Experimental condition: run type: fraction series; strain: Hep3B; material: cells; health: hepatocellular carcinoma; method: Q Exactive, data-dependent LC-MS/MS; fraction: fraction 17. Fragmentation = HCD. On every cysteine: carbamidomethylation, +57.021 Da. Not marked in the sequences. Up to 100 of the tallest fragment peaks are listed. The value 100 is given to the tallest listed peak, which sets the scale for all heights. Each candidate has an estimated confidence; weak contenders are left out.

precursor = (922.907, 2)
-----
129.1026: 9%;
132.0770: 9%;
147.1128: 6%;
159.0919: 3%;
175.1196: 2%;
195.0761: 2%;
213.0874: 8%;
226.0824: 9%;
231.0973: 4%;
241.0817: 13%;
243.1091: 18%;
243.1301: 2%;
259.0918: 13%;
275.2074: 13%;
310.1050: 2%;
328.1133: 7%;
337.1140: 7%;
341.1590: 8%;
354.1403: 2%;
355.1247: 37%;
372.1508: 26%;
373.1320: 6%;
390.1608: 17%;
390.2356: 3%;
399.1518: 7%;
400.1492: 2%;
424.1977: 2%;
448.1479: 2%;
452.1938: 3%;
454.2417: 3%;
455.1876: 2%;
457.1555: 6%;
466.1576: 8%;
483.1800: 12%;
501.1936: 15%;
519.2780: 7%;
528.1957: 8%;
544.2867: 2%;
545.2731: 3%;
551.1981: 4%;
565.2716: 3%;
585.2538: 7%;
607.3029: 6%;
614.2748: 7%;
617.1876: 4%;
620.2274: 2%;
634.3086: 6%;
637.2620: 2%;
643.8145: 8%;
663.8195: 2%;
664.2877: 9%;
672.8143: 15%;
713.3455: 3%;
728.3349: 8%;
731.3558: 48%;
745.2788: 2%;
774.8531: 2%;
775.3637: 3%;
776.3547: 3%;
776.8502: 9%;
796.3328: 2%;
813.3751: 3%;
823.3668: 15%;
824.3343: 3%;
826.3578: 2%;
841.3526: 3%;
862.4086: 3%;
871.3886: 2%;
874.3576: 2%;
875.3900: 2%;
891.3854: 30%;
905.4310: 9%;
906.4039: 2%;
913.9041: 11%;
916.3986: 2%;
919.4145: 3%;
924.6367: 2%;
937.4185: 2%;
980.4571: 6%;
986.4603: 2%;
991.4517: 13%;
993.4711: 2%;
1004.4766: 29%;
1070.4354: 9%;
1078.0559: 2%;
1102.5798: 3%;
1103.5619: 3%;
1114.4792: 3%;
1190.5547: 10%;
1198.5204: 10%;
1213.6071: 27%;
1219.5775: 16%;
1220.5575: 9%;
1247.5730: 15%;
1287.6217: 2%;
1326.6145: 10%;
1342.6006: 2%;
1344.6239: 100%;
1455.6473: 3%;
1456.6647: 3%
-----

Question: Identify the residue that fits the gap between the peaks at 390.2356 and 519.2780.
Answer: Spacing 129.0424 -> glutamate (E), residue mass 129.0426.

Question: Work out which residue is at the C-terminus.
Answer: Lysine (K).

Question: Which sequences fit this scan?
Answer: EENQPGWLCPDEDKK (confident)

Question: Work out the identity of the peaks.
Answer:
147.11	y1
275.21	y2
390.24	y3
519.28	y4
634.31	y5
731.36	y6
891.39	y7
1004.48	y8
1190.55	y9
1247.57	y10
1344.62	y11
672.81	y11^2+
259.09	b2
373.13	b3
501.19	b4
841.35	b7
1114.48	b9
129.10	y1-H2O
713.35	y6-H2O
874.36	y7-NH3
986.46	y8-H2O
1326.61	y11-H2O
663.82	y11-H2O^2+
1455.65	y12-NH3
728.33	y12-NH3^2+
241.08	b2-H2O
355.12	b3-H2O
483.18	b4-H2O
637.26	b6-H2O
937.42	b8-NH3
231.10	a2
913.90	parent-H2O^2+
213.09	internal PD
243.11	internal NQ
341.16	internal PGW
354.14	internal ENQ-H2O
372.15	internal ENQ
454.24	internal PGWL
457.16	internal PDED
585.25	internal PDEDK
614.27	internal PGWLC
159.09	W immonium

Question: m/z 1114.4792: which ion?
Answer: It is b9 at m/z 1114.4792: the first 9 residues (EENQPGWLC), charge 1+.

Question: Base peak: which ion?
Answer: Assignment for m/z 1344.6239: y11, i.e. the last 11 residues (PGWLCPDEDKK), charge 1+.

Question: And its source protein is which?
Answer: Rho guanine nucleotide exchange factor 10-like protein (ARHGEF10L, Q9HCE6), residues 759 to 773.

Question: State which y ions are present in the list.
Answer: y1, y2, y3, y4, y5, y6, y7, y8, y9, y10 and y11.